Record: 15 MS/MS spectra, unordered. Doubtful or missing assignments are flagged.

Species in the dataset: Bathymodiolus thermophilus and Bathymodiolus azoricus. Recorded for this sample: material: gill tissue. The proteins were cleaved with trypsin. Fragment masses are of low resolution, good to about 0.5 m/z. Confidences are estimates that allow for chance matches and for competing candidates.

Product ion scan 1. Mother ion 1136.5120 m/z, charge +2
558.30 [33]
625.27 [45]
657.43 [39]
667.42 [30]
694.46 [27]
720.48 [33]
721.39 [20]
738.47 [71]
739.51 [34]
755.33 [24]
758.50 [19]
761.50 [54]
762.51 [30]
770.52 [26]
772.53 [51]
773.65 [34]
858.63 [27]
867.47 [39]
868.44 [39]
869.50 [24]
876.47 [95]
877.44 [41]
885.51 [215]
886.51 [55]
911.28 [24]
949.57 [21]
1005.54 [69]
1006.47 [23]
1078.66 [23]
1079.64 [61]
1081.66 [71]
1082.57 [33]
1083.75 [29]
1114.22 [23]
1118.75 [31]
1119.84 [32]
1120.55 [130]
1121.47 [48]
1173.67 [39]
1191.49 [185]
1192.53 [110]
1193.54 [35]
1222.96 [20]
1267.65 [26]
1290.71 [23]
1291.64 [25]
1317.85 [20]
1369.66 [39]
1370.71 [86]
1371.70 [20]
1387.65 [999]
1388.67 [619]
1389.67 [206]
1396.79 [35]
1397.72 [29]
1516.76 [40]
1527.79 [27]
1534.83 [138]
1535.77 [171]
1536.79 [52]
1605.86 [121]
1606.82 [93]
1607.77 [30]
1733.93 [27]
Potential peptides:
- IDFYQAFPVADENNTN[Deamidated]EQR | about even
- IDFYQAFPVADEN[Deamidated]NTNEQR | less likely
- IDFYQAFPVADENN[Deamidated]TNEQR | less likely
- IDFYQAFPVADENNTNEQ[Deamidated]R | less likely
Peak annotations under the best match: y7 (876.47), y8 (1005.54), y9 (1120.55), y10 (1191.49), y11 (1290.71), y12 (1387.65), y12(2+) (694.46), y13 (1534.83), y14 (1605.86), y15 (1733.93), b5 (667.42), b6 (738.47), b7 (885.51), b9 (1081.66), b11 (1267.65), b12 (1396.79), y10-18 (1173.67), y12-18 (1369.66), y12-17 (1370.71), y13-18 (1516.76), b6-18 (720.48), b7-17 (868.44), b6 M+1 (739.51), b7-17 M+1 (869.50), y7 M+1 (877.44), b7 M+1 (886.51), y8 M+1 (1006.47), b9 M+1 (1082.57), y9 M+1 (1121.47), y10 M+1 (1192.53), y12-17 M+1 (1371.70), y12 M+1 (1388.67), b12 M+1 (1397.72)

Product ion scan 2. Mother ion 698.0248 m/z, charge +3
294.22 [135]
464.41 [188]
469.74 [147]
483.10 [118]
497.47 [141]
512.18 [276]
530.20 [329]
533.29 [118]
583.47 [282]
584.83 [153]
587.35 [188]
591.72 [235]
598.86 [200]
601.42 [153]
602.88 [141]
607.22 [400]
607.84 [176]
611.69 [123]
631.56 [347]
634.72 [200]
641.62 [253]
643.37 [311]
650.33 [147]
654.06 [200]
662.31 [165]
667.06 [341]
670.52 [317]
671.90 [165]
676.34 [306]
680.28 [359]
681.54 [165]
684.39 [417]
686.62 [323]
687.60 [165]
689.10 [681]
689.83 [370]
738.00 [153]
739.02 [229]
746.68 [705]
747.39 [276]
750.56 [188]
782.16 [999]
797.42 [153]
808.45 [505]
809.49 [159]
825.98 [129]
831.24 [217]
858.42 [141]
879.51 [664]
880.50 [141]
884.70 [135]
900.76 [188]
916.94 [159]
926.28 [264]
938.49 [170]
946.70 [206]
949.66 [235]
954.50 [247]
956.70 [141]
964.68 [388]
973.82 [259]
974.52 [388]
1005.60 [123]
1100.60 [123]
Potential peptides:
- SITDLAGNVN[Deamidated]NIASADQIFK | about even
- SITDLAGNVNN[Deamidated]IASADQIFK | less likely
- SITDLAGN[Deamidated]VNNIASADQIFK | less likely
Peak annotations under the best match: y2 (294.22), y5 (650.33), y7 (808.45), y8 (879.51), y11(2+) (611.69), y14(2+) (746.68), y15(2+) (782.16), y18(2+) (946.70), b5 (530.20), b6 (601.42), b11 (1100.60), b12(2+) (607.22), b14(2+) (686.62), b19(2+) (973.82), b19-18(2+) (964.68), y7 M+1 (809.49), y8 M+1 (880.50)

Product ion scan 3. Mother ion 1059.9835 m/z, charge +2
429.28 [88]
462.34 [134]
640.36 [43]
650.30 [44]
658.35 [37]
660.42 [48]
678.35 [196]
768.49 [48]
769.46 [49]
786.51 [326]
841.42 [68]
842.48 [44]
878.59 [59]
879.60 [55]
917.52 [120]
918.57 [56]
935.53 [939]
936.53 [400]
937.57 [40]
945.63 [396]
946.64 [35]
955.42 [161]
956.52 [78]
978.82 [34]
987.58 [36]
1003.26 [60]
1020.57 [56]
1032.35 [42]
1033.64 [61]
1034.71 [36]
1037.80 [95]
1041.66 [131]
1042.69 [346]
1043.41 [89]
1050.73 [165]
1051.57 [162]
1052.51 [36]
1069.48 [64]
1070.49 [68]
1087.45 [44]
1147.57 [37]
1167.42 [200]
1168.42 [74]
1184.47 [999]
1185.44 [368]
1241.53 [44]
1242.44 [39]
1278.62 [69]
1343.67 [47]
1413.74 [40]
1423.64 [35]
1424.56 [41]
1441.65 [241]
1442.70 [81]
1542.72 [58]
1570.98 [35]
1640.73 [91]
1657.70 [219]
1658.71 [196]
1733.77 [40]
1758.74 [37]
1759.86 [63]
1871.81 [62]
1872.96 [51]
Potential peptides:
- NDRYEYNNN[Deamidated]GTVTDTLTK | almost certain
PTMs: deamidation on N9
Elemental formula: C88H135N25O36
Precursor error: +1.1 ppm
Peak annotations: y4 (462.34), y8 (878.59), y9 (935.53), y12 (1278.62), y15 (1733.77), y16(2+) (945.63), b6 (841.42), b7 (955.42), b8 (1069.48), b9 (1184.47), b10 (1241.53), b13 (1542.72), b14 (1657.70), b15 (1758.74), b16 (1871.81), y9-18 (917.52), y11-17 (1147.57), b9-17 (1167.42), b12-17 (1424.56), b14-17 (1640.73), a5 (650.30), b5 or y6 (678.35), b12 or y13 (1441.65), b6 M+1 (842.48), y9 M+1 (936.53), b7 M+1 (956.52), b9-17 M+1 (1168.42), b9 M+1 (1185.44), b10 M+1 (1242.44), b14 M+1 (1658.71)

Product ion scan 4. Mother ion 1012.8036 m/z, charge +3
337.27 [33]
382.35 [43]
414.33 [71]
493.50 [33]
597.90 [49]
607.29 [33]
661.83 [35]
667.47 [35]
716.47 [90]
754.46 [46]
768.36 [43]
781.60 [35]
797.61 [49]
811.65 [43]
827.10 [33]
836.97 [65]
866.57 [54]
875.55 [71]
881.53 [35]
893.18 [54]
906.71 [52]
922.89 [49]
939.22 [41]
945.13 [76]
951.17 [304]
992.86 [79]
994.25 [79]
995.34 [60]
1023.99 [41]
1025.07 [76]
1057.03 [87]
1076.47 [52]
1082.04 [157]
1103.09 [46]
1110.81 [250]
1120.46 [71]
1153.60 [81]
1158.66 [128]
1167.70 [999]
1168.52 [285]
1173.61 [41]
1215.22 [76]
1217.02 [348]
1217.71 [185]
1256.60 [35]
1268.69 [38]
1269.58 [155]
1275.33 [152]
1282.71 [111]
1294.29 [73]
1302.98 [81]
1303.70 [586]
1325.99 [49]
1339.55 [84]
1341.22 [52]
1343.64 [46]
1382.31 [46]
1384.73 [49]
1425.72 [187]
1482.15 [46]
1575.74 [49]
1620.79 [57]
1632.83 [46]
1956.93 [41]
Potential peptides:
- SVSSAGDVN[Deamidated]GDGLDDLIVGAYQADPDNKDK | less likely
- SVSSAGDVNGDGLDDLIVGAYQ[Deamidated]ADPDNKDK | less likely
- SVSSAGDVNGDGLDDLIVGAYQADPDN[Deamidated]KDK | less likely
Peak annotations under the best match: y6 (716.47), y16(2+) (881.53), y17(2+) (939.22), y19(2+) (1023.99), y22(2+) (1167.70), y23(2+) (1217.02), y25(2+) (1302.98), y27(2+) (1382.31), y28(2+) (1425.72), y28(3+) (951.17), b10 (875.55), y22-18(2+) (1158.66), b5-18 (414.33)

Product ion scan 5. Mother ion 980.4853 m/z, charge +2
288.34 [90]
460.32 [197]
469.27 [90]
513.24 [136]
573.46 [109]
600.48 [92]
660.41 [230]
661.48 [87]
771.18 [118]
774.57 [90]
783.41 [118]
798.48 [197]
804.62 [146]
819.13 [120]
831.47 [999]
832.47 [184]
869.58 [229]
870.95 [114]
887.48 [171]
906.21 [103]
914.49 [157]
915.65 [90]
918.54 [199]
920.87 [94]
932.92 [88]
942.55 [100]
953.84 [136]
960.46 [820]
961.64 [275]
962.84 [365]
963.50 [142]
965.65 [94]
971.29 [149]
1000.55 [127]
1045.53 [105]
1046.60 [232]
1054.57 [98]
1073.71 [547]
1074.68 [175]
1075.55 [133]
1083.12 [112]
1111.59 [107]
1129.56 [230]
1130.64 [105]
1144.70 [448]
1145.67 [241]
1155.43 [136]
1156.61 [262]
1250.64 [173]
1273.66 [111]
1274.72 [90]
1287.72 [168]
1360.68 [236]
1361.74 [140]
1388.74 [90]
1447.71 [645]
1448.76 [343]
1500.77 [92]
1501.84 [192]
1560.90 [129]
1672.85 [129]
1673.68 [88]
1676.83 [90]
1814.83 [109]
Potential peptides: not identified

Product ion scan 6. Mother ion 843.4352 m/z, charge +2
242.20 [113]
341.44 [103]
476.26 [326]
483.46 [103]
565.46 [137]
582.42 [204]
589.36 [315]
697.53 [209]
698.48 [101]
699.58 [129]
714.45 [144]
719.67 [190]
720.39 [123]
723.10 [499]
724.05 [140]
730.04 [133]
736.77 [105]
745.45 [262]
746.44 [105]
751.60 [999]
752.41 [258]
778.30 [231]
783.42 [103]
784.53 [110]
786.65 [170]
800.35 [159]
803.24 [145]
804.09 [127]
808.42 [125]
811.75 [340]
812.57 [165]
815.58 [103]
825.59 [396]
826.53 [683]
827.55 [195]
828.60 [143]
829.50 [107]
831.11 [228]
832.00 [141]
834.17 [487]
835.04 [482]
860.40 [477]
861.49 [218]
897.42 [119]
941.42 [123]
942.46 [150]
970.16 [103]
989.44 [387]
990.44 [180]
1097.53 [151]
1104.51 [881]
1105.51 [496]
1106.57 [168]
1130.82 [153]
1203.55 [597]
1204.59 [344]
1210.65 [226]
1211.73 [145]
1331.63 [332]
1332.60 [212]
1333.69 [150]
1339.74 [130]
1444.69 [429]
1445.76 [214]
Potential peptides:
- LQIQVDEN[Deamidated]GVIEEAK | almost certain
PTMs: deamidation on N8
Elemental formula: C72H120N18O28
Precursor error: +2.3 ppm
Peak annotations: y4 (476.26), y5 (589.36), y7 (745.45), y8 (860.40), y9 (989.44), y10 (1104.51), y11 (1203.55), y12 (1331.63), y13 (1444.69), y13(2+) (723.10), b2 (242.20), b5 (582.42), b6 (697.53), b7 (826.53), b8 (941.42), b10 (1097.53), b11 (1210.65), b12 (1339.74), b5-17 (565.46), b7-18 (808.42), p-18(2+) (834.17), b6 M+1 (698.48), y7 M+1 (746.44), b7 M+1 (827.55), y8 M+1 (861.49), y9 M+1 (990.44), y10 M+1 (1105.51), y11 M+1 (1204.59), b11 M+1 (1211.73), y12 M+1 (1332.60), y13 M+1 (1445.76)

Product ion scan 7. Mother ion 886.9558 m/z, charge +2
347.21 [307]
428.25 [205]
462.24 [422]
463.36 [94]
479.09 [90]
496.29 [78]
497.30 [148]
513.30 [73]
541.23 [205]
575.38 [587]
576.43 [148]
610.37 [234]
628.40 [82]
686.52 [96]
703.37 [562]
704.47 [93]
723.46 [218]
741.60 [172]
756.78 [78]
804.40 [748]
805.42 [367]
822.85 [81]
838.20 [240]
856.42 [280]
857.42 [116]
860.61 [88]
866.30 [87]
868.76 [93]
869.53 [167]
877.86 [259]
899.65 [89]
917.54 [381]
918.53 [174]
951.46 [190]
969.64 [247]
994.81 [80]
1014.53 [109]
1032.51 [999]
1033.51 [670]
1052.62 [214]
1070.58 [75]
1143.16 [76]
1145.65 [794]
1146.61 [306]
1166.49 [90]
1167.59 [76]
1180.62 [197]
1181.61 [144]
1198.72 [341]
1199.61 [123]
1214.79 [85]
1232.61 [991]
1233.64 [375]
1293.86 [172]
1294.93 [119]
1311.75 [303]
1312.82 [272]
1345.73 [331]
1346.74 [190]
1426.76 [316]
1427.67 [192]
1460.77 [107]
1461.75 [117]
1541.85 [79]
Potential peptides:
- LAGADLSLDLTQIDN[Deamidated]GR | almost certain
PTMs: deamidation on N15
Elemental formula: C74H125N21O29
Precursor error: +1.0 ppm
Peak annotations: y3 (347.21), y4 (462.24), y5 (575.38), y6 (703.37), y7 (804.40), y8 (917.54), y9 (1032.51), y10 (1145.65), y11 (1232.61), y12 (1345.73), y13 (1460.77), b5 (428.25), b6 (541.23), b7 (628.40), b9 (856.42), b10 (969.64), b11 (1070.58), b12 (1198.72), b13 (1311.75), b14 (1426.76), b15 (1541.85), y9-18 (1014.53), b7-18 (610.37), b8-18 (723.46), b10-18 (951.46), b11-18 (1052.62), b12-18 (1180.62), a6 (513.30), p-18(2+) (877.86), y4 M+1 (463.36), y5 M+1 (576.43), y6 M+1 (704.47), y7 M+1 (805.42), b9 M+1 (857.42), y8 M+1 (918.53), y9 M+1 (1033.51), y10 M+1 (1146.61), b12 M+1 (1199.61), y11 M+1 (1233.64), b13 M+1 (1312.82), y12 M+1 (1346.74), b14 M+1 (1427.67), y13 M+1 (1461.75)

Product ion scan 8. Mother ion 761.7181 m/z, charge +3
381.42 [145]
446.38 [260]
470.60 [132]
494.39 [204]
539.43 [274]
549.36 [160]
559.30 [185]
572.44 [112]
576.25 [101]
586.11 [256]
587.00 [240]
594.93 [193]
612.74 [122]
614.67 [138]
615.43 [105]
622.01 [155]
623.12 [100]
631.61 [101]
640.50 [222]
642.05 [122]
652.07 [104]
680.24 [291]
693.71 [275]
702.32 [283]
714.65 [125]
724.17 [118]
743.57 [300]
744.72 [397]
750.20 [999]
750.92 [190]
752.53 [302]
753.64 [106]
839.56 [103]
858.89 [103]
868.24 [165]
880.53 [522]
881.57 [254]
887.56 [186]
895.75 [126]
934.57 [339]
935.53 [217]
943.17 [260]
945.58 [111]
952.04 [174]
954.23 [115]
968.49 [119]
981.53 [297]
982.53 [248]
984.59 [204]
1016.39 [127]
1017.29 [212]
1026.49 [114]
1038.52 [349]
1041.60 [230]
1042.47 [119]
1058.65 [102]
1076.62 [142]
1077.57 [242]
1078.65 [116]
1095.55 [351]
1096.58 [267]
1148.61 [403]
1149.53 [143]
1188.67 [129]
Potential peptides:
- INHAISNSFGFGGTN[Deamidated]GTILFSK | highly likely
PTMs: deamidation on N15
Elemental formula: C103H155N27O32
Precursor error: -0.3 ppm
Peak annotations: y4 (494.39), y8 (880.53), y9 (981.53), y10 (1038.52), y11 (1095.55), y12(2+) (622.01), y17(2+) (868.24), b5 (549.36), b10 (1041.60), b11 (1188.67), b11(2+) (594.93), b13(2+) (652.07), b14(2+) (702.32), b19(2+) (952.04), y14(2+) or y21(3+) (724.17), y8 M+1 (881.57), b10 M+1 (1042.47), y11 M+1 (1096.58)

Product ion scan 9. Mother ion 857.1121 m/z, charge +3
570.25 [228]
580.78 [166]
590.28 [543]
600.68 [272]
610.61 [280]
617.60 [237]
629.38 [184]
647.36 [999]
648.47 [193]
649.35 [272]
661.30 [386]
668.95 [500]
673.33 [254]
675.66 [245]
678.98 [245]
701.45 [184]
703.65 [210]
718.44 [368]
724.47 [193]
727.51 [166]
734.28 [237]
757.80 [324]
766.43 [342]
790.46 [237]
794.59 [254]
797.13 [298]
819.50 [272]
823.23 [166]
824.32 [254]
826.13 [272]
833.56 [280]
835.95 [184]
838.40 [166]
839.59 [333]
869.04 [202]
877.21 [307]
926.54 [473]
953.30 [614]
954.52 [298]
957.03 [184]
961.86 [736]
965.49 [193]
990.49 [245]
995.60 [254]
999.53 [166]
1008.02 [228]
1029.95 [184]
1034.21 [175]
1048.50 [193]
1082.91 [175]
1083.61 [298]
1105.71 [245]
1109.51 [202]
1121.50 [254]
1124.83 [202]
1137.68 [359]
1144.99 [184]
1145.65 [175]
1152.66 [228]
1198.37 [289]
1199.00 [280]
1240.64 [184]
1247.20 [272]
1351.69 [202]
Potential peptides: no confident match

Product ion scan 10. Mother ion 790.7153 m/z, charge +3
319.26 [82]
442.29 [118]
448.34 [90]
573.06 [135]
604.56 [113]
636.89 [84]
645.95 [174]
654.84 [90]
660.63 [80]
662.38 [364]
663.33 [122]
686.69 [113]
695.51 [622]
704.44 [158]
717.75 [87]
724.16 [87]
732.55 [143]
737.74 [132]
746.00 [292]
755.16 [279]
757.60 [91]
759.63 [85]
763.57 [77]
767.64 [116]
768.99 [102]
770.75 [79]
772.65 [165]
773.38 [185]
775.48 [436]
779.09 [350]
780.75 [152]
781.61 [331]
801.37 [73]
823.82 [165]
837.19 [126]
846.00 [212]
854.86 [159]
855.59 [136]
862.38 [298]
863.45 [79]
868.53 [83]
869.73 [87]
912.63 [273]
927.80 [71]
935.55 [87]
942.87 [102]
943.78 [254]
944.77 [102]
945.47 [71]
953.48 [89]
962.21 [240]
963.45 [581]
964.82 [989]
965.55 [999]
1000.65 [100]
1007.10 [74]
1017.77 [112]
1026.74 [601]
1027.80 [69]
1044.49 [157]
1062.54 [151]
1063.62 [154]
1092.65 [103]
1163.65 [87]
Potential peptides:
- GGDNKTDLGSVYTVTSLDVEN[Deamidated]GK | highly likely
PTMs: deamidation on N21
Elemental formula: C99H160N26O41
Precursor error: +0.3 ppm
Peak annotations: y3 (319.26), y4 (448.34), y6 (662.38), y7 (775.48), y8 (862.38), y9 (963.45), y10 (1062.54), y11 (1163.65), b8 (801.37), b11 (1044.49), b12(2+) (604.56), b15(2+) (755.16), b17(2+) (854.86), b18(2+) (912.63), b19(2+) (962.21), b20(2+) (1026.74), b13-18(2+) (645.95), b14-18(2+) (695.51), b15-18(2+) (746.00), b17-18(2+) (846.00), a8 (773.38), b13(2+) or y12-18(2+) (654.84), b14(2+) or y13-18(2+) (704.44), y6 M+1 (663.33), y8 M+1 (863.45)

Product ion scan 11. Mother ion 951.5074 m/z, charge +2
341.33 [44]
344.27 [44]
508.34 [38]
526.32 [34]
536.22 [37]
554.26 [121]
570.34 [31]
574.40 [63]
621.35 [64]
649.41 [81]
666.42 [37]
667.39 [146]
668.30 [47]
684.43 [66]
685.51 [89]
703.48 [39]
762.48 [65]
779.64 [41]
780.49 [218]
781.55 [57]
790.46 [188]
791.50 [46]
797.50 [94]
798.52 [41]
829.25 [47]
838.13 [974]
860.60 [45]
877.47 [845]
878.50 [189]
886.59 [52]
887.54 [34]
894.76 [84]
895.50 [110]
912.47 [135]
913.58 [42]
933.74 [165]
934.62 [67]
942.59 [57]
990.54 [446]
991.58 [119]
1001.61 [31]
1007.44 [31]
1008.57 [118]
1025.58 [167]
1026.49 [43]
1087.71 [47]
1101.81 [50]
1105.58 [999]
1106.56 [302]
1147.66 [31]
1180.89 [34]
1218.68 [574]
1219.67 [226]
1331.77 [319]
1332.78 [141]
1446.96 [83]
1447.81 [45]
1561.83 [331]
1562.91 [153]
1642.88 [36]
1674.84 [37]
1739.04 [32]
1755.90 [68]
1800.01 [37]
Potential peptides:
- LNLN[Deamidated]DLLDISSETNVLK | highly likely
PTMs: deamidation on N4
Elemental formula: C82H140N20O31
Precursor error: +0.5 ppm
Peak annotations: y5 (574.40), y6 (703.48), y7 (790.46), y8 (877.47), y9 (990.54), y10 (1105.58), y11 (1218.68), y12 (1331.77), y13 (1446.96), y14 (1561.83), y15 (1674.84), y15(2+) (838.13), b6 (684.43), b7 (797.50), b8 (912.47), b9 (1025.58), b15 (1642.88), b16 (1755.90), y6-18 (685.51), y8-17 (860.60), y10-18 (1087.71), b5-17 (554.26), b6-17 (667.39), b7-17 (780.49), b8-17 (895.50), b9-18 (1007.44), b9-17 (1008.57), b16-17 (1739.04), p-18(2+) (942.59), b6-17 M+1 (668.30), y7 M+1 (791.50), b7 M+1 (798.52), y8 M+1 (878.50), b8 M+1 (913.58), y9 M+1 (991.58), b9 M+1 (1026.49), y10 M+1 (1106.56), y11 M+1 (1219.67), y12 M+1 (1332.78), y13 M+1 (1447.81), y14 M+1 (1562.91)

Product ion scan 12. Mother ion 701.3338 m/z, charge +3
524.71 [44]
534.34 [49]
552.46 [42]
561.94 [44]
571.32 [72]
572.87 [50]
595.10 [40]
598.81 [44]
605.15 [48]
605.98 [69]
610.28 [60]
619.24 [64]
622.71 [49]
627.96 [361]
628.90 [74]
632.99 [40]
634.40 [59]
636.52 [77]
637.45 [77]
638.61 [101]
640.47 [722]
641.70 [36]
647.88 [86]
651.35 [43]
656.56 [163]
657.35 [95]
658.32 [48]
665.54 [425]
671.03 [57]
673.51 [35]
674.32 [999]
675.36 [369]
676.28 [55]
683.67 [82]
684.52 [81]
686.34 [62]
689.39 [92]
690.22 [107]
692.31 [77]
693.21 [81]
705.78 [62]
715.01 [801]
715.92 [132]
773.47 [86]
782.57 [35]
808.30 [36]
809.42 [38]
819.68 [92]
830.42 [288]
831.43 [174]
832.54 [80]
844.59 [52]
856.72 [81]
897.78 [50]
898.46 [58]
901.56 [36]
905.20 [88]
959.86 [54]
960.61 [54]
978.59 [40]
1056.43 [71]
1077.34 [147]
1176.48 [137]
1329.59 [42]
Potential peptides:
- N[Deamidated]GEIHQQSYTLGVPDAPM[Oxidation]K | more likely than not
- NGEIHQQ[Deamidated]SYTLGVPDAPM[Oxidation]K | less likely
- NGEIHQ[Deamidated]QSYTLGVPDAPM[Oxidation]K | less likely
Peak annotations under the best match: y6 (674.32), y7 (773.47), y8 (830.42), y12(2+) (647.88), y15(2+) (844.59), b7 (808.30), b12 (1329.59), b12(2+) (665.54), b13(2+) (715.01), b16(2+) (856.72), b17(2+) (905.20), b18(2+) (978.59), b11-18(2+) (627.96), y6 M+1 (675.36), y8 M+1 (831.43)

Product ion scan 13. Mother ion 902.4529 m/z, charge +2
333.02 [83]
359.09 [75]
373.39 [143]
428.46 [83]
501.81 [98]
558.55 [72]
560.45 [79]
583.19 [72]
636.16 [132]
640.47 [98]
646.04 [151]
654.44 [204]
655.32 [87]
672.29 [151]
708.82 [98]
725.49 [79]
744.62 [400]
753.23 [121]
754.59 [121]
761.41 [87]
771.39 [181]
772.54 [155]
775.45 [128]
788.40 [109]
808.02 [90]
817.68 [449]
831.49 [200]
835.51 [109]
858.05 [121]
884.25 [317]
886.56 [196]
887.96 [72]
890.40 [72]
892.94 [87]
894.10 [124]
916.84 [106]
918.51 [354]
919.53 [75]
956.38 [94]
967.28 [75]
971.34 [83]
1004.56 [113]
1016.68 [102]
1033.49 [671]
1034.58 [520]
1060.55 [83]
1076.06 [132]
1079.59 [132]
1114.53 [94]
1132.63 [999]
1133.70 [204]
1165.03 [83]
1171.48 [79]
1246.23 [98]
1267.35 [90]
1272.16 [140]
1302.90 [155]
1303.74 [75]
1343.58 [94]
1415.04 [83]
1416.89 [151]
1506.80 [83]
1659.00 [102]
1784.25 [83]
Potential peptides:
- GITDDGIVDSSN[Deamidated]ANALIK | highly likely
- GITDDGIVDSSNAN[Deamidated]ALIK | less likely
PTMs: deamidation on N12
Elemental formula: C75H126N20O31
Precursor error: +0.8 ppm
Peak annotations under the best match: y3 (373.39), y5 (558.55), y7 (744.62), y8 (831.49), y9 (918.51), y10 (1033.49), y11 (1132.63), y13 (1302.90), y16(2+) (817.68), b7 (672.29), b8 (771.39), b9 (886.56), b11 (1060.55), y11-18 (1114.53), b7-18 (654.44), b8-18 (753.23), b14-17 (1343.58), a4 (359.09), b7-18 M+1 (655.32), y9 M+1 (919.53), y10 M+1 (1034.58), y11 M+1 (1133.70), y13 M+1 (1303.74)

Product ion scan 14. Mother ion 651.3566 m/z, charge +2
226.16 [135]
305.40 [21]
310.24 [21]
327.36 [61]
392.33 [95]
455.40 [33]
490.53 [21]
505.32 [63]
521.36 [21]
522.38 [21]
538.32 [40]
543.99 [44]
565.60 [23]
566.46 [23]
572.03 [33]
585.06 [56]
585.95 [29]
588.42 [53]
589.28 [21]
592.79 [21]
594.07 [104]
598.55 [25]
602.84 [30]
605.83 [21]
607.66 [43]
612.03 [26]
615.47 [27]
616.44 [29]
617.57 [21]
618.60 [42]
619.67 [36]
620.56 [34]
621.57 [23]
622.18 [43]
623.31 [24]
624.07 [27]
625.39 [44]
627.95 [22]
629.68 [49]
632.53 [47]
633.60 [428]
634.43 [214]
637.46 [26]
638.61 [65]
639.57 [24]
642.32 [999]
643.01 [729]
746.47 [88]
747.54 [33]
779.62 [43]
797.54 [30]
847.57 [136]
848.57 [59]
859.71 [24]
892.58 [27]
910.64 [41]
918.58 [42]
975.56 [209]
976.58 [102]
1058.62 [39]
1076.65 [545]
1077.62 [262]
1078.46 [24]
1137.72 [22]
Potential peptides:
- PQTGATIQISASK | almost certain
PTMs: none
Elemental formula: C55H96N16O20
Precursor error: -0.0 ppm
Termini: one end was not made by the enzyme
Peak annotations: y4 (392.33), y5 (505.32), y6 (633.60), y7 (746.47), y8 (847.57), y9 (918.58), y10 (975.56), y11 (1076.65), y12(2+) (602.84), b2 (226.16), b3 (327.36), b5 (455.40), b8 (797.54), b9 (910.64), y6-18 (615.47), y6-17 (616.44), y11-18 (1058.62), y12-18(2+) (594.07), b3-17 (310.24), b6-18 (538.32), b9-18 (892.58), b12-18 (1137.72), p-18(2+) (642.32), y6 M+1 (634.43), y7 M+1 (747.54), y8 M+1 (848.57), y10 M+1 (976.58), y11 M+1 (1077.62)

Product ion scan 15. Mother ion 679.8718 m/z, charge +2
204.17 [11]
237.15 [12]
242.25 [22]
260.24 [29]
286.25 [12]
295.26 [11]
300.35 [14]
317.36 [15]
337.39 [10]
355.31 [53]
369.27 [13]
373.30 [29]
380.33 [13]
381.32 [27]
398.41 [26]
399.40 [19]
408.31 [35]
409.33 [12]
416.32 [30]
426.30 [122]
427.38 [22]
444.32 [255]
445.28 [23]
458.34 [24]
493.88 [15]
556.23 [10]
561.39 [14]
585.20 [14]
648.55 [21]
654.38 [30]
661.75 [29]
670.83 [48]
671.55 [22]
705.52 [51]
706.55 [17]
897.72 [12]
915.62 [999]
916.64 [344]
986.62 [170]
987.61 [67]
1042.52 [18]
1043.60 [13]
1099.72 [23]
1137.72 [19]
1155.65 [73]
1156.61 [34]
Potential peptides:
- N[Deamidated]GSLAPLGSMLIGK | almost certain
PTMs: deamidation on N1
Elemental formula: C59H103N15O19S
Precursor error: +1.1 ppm
Peak annotations: y2 (204.17), y5 (561.39), y6 (648.55), y7 (705.52), y9 (915.62), y9(2+) (458.34), y10 (986.62), y11 (1099.72), b3 (260.24), b4 (373.30), b5 (444.32), b7 (654.38), b12 (1155.65), b3-18 (242.25), b4-18 (355.31), b5-18 (426.30), b12-18 (1137.72), a5 (416.32), b5 M+1 (445.28), y7 M+1 (706.55), y9 M+1 (916.64), y10 M+1 (987.61), b12 M+1 (1156.61)